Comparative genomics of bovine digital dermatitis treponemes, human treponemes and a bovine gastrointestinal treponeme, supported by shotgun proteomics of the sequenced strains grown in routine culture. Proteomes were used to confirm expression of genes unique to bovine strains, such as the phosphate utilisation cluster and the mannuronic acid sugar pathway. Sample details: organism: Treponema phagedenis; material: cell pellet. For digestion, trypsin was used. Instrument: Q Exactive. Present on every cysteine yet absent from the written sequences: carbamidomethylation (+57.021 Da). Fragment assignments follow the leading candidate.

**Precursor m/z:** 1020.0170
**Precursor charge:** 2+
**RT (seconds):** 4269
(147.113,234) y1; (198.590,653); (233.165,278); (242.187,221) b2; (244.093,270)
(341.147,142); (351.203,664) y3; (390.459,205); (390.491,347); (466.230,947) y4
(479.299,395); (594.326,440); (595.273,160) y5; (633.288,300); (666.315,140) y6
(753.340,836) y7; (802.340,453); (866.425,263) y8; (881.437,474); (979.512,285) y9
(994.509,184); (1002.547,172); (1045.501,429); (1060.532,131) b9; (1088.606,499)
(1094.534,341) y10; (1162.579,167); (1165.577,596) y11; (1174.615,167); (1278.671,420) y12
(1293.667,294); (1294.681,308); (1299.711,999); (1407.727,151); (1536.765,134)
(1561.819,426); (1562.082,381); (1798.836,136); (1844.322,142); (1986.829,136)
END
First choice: KLFENEIADLISAEN(+0.98)GFK (99%)
Modifications: deamidation on N15; Formula: C92H143N21O31; Precursor error: -3.2 ppm; Share of listed intensity explained: 38%; Cleavages seen: 12 of 17; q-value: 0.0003; Precursor neutral mass: 2038.019 Da; Residues the ladder does not order: K1-L2, F3-E6, G16-F17